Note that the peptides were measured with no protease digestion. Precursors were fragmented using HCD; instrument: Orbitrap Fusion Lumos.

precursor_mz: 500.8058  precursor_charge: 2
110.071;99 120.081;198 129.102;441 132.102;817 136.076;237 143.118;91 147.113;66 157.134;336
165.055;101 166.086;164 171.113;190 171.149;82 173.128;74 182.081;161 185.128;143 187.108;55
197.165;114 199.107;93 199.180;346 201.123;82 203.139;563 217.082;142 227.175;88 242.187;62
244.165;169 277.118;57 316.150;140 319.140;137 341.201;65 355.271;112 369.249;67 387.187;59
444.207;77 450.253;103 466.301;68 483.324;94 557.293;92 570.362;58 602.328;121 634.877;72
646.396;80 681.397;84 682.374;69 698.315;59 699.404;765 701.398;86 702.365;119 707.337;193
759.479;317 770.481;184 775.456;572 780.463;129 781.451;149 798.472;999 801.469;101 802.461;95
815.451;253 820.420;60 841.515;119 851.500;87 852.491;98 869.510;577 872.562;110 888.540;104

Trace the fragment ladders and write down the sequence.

The neutral mass is 999.597 Da for the 2+ precursor at m/z 500.8058.

With a proton (1.007) as the starting point, the b ladder from the N-terminus reads:
b2 242.187: +241.180 = perhaps K + L/I (order unknown)
b3 355.271: +113.084 = L/I
b4 483.324: +128.053 = Q
b5 570.362: +87.038 = S
b6 699.404: +129.042 = E
b7 798.472: +99.068 = V
b8 869.510: +71.038 = A
What remains between the final b ion and the whole peptide (MH+, less water)? 113.08 = L/I

Result: (241.180 Da)LQSEVAL, incomplete where a mass is shown. I and L are not distinguished.

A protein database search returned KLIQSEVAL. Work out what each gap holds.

241.180 Da is KL, whose residues add up to 241.179.
Its calculated mass is 999.596 Da, and the precursor gives 999.597.

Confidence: 99%
What each peak is:
ion	m/z
y1	132.102
internal VA-28	143.118
internal VA	171.113
y2-18	185.128
internal LI-28	199.180
y2	203.139
internal SE	217.082
internal LI	227.175
b2	242.187
internal SEV	316.150
b6-18^2	341.201
b3	355.271
internal SEVA	387.187
internal QSEV	444.207
b4-17	466.301
b4	483.324
b5	570.362
b6-18	681.397
b6-17	682.374
b6	699.404
a7	770.481
b7-18	780.463
b7-17	781.451
b7	798.472
a8	841.515
b8-18	851.500
b8	869.510